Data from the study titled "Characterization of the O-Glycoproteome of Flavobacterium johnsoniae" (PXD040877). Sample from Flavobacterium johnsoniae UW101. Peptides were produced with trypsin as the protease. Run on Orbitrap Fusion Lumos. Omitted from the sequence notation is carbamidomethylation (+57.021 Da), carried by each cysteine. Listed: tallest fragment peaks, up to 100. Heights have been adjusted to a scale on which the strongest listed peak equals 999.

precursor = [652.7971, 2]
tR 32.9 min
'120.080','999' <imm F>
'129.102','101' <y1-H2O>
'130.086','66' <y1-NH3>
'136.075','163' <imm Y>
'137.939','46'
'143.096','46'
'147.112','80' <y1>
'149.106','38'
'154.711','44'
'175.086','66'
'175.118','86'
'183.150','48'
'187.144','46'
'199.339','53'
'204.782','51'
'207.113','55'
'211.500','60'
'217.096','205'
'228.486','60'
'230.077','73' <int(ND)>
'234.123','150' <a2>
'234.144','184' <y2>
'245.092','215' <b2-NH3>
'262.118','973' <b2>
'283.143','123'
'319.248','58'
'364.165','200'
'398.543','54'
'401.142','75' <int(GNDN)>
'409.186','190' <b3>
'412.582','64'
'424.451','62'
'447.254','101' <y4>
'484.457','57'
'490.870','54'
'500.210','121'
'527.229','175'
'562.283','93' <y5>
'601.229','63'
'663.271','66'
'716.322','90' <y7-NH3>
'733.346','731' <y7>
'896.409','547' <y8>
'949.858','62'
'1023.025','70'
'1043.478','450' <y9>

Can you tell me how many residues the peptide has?
11 residues long.

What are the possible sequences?
FNFYGNDNVSK
Match confidence: 99%

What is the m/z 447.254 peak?
It is y4 at m/z 447.254: the last 4 residues (NVSK), charge 1+.

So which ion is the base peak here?
That's imm F at m/z 120.080, in other words the immonium ion of phenylalanine.